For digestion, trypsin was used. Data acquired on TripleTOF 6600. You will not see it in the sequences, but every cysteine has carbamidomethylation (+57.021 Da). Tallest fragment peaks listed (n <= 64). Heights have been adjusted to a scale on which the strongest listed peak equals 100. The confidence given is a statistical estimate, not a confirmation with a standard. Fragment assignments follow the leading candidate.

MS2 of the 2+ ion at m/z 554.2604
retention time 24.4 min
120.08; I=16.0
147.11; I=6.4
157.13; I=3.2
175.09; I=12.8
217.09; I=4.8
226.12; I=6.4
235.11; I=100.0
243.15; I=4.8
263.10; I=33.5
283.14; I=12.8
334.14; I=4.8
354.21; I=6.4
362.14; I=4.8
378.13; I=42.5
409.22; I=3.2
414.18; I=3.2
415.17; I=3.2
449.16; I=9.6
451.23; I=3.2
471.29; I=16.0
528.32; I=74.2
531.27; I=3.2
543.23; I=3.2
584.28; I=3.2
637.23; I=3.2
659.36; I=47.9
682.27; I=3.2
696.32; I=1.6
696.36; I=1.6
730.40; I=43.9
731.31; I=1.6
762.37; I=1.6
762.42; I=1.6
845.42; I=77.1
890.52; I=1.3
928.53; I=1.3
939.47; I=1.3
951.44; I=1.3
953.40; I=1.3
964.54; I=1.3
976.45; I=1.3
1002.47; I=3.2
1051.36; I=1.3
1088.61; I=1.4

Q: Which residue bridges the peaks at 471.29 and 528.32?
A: A difference of 57.03 is observed; it matches glycine (G), residue mass 57.02.

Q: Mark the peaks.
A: {"y1 +K": 147.11, "y4 +PQV": 471.29, "y5 +G": 528.32, "y6 +M": 659.36, "y7 +A": 730.40, "y8 +D": 845.42, "b2 +DF": 263.10, "b3 +D": 378.13, "b6 +AMG": 637.23, "a2": 235.11, "internal PQ": 226.12, "internal GPQ": 283.14, "internal MGPQ": 414.18, "immonium F": 120.08}

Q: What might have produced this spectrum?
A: DFDAMGPQVK, confident

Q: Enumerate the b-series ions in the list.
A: b2, b3 and b6.

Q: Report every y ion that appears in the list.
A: y1, y4, y5, y6, y7 and y8.